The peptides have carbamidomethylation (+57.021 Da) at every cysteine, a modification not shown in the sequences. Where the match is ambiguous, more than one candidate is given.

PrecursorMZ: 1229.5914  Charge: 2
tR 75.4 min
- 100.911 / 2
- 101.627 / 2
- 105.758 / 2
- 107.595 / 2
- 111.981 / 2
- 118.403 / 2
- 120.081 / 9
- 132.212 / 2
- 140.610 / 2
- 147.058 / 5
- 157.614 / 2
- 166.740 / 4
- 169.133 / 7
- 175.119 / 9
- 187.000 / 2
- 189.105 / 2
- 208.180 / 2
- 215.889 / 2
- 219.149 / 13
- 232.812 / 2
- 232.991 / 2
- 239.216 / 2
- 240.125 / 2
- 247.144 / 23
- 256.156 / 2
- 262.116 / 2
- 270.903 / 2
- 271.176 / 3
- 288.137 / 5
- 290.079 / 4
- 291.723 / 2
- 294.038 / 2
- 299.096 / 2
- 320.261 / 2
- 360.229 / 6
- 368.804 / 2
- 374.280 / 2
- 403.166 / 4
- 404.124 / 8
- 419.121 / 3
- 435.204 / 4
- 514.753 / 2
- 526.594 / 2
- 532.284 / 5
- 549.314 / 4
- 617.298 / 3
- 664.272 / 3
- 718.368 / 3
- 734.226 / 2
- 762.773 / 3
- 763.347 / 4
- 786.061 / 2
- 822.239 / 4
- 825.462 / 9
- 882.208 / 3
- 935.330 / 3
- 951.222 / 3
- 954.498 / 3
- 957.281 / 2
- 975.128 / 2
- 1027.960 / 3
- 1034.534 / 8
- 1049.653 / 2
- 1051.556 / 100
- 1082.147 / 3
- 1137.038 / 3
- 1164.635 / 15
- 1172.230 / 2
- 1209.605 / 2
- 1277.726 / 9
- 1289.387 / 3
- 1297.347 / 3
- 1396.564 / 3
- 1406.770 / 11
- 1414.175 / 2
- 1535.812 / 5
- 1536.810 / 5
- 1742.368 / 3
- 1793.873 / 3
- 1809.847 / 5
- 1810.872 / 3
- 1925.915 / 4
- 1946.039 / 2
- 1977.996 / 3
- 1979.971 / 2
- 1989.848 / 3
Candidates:
#1 [Carbamyl]-VFIMDNCEELIPEYLNFIR (99%)
Share of listed intensity explained: 50% | Source protein: Heat shock protein HSP 90-alpha (HSP90AA1, P07900) | Residues: 368-386 | Species: Homo sapiens | Residues whose order the peaks leave open: V1-N6, Y14-L15, N16-I18
Peak assignments: 175.12 = y(1) +R, 549.31 = y(4) +NFI, 825.46 = y(6) +YL, 954.50 = y(7) +E, 1051.56 = y(8) +P, 1164.64 = y(9) +I, 1277.73 = y(10) +L, 1406.77 = y(11) +E, 1535.81 = y(12) +E, 763.35 = b(6), 271.18 = y(2)-NH3, 532.28 = y(4)-NH3, 1034.53 = y(8)-NH3, 262.12 = NF internal, 290.08 = CE internal, 404.12 = NCE internal, 419.12 = CEE internal, 120.08 = imm F, 1536.81 = y(12) M+1

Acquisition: Species sampled: Homo sapiens. The protein sample was treated with trypsin for digestion. The technique used to fragment the peptides was HCD.